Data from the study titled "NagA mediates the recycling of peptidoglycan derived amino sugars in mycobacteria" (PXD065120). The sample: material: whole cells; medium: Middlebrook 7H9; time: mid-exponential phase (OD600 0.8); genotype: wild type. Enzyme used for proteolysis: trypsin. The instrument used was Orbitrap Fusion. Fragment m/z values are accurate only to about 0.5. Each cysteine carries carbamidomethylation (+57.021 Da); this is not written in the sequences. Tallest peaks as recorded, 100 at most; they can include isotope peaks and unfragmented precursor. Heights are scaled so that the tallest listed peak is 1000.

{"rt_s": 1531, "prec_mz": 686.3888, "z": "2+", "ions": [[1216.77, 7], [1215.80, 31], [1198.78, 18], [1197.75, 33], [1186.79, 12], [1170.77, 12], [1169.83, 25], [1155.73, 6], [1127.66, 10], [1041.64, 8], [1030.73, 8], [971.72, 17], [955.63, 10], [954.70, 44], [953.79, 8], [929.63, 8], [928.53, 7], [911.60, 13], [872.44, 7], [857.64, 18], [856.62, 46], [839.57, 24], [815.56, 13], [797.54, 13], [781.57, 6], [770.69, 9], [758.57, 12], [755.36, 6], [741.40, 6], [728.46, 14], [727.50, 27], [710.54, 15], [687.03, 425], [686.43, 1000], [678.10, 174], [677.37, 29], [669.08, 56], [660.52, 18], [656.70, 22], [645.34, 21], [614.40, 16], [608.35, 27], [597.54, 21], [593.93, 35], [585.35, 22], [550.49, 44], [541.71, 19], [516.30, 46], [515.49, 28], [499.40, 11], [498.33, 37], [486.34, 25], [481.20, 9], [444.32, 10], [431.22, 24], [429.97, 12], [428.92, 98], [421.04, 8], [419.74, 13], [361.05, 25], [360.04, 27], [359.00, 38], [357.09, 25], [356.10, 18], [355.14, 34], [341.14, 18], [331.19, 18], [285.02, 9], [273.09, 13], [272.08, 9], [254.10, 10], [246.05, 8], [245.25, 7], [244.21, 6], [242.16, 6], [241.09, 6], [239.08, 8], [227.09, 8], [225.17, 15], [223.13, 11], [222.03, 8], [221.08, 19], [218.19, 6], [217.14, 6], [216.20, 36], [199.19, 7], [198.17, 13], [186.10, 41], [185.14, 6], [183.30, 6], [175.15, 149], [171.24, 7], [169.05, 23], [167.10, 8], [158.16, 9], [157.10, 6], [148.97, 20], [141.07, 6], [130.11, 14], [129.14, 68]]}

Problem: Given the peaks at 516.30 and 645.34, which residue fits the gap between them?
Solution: Gap 129.04: glutamate (E), residue mass 129.04.

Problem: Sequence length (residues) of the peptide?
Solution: Number of residues: 12.

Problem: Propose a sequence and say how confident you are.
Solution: {"GQSKDELVALRR": 0.99}

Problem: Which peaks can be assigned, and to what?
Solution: 175.15 is y1 | 331.19 is y2 | 444.32 is y3 | 515.49 is y4 | 614.40 is y5 | 727.50 is y6 | 856.62 is y7 | 428.92 is y7^2 | 971.72 is y8 | 486.34 is y8^2 | 550.49 is y9^2 | 1186.79 is y10 | 593.93 is y10^2 | 186.10 is b2 | 273.09 is b3 | 516.30 is b5 | 645.34 is b6 | 928.53 is b9 | 1041.64 is b10 | 1197.75 is b11 | 710.54 is y6-NH3 | 169.05 is b2-NH3 | 741.40 is b7-NH3 | 911.60 is b9-NH3 | 245.25 is a3 | 677.37 is p-H2O^2 | 728.46 is y6+i | 857.64 is y7+i | 1198.78 is b11+i

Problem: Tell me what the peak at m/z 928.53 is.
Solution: At m/z 928.53 the ion is b9, which denotes the first 9 residues (GQSKDELVA), charge 1+.